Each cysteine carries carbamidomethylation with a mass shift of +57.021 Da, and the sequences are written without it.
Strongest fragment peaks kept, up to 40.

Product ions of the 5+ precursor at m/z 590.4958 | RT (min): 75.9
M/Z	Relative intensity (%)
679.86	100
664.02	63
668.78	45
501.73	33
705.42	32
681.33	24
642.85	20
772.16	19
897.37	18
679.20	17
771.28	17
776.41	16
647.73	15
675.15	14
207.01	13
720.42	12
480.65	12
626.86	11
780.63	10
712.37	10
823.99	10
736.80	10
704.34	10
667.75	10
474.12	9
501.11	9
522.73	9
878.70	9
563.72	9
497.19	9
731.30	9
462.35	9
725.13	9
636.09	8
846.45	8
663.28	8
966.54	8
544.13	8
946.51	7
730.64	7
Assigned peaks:
mz,ion
501.11,y4
846.45,y7
736.80,y12²⁺
897.37,y15²⁺
636.09,y16³⁺
668.78,y17³⁺
776.41,y20³⁺
946.51,b8
664.02,b17³⁺
207.01,a2
Peptide matches:
* AYFKIHGEPLFSSHM[Oxidation]LDLSEEPKKE [90%]
Elemental formula: C134H202N32O41S; Mass error: +0.0 ppm; Protein match: Fructose-bisphosphate aldolase (fba1, P36580); Organism: Schizosaccharomyces pombe; Stretches of unproven order: A1-I5, H6-E8, F11-S13, H14-D17, S19-E21, P22-E25

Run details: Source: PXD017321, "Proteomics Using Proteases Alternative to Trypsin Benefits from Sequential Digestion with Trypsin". This one is from Schizosaccharomyces pombe OY26. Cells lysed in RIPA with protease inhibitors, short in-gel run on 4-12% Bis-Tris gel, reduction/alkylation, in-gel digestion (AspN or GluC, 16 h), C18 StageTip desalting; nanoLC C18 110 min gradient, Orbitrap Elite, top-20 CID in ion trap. Conditions of this sample: strain: oy26; material: whole cell lysate; extract: in-gel digest with GluC. The protein sample was treated with Glu-C for digestion. The mass spectrometer used was LTQ Orbitrap Elite, with CID as the fragmentation method. Expect fragment mass errors of up to 0.5 m/z.